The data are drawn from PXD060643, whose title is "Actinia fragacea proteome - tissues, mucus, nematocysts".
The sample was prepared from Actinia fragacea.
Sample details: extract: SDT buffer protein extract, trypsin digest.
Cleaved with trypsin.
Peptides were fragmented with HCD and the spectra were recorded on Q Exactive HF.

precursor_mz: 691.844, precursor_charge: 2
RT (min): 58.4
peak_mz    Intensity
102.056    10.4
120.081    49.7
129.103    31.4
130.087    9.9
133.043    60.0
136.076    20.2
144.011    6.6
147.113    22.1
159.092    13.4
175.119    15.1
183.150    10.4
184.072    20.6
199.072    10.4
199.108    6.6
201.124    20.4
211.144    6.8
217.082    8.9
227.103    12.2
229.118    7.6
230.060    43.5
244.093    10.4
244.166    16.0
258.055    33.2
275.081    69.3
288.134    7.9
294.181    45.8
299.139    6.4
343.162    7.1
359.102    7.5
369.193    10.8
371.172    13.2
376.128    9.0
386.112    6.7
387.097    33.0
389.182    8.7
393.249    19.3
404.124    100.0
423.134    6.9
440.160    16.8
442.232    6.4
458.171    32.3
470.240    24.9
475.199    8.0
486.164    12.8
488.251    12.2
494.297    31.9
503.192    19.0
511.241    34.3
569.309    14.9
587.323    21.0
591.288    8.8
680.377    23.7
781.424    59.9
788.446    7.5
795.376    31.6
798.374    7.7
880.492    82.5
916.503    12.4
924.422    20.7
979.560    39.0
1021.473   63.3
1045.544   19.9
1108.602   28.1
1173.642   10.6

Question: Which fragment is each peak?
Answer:
| m/z | ion |
|---|---|
| 102.06 | immonium E |
| 120.08 | immonium F |
| 129.10 | y1-H2O |
| 130.09 | y1-NH3 |
| 133.04 | a1 |
| 147.11 | y1 |
| 159.09 | immonium W |
| 201.12 | VT internal |
| 229.12 | EV internal |
| 244.09 | NE internal |
| 258.06 | b2-NH3 |
| 275.08 | b2 |
| 288.13 | TW internal |
| 294.18 | y2 |
| 343.16 | NEV internal |
| 371.17 | TWT-H2O internal |
| 376.13 | a3 |
| 386.11 | b3-H2O |
| 387.10 | b3-NH3 |
| 389.18 | TWT internal |
| 393.25 | y3 |
| 404.12 | b3 |
| 442.23 | NEVV internal |
| 475.20 | a4 |
| 486.16 | b4-NH3 |
| 488.25 | VTWT internal |
| 494.30 | y4 |
| 503.19 | b4 |
| 680.38 | y5 |
| 781.42 | y6 |
| 880.49 | y7 |
| 979.56 | y8 |
| 1108.60 | y9 |

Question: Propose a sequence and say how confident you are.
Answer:
1) C[+57.0215]NEVVTWTVFK	confident
Probable co-eluting peptide: ESFPEGFTWER (2+, m/z 692.81): y1 175.12, b2 217.08, y4 591.29, y6 795.38, y7 924.42, y8 1021.47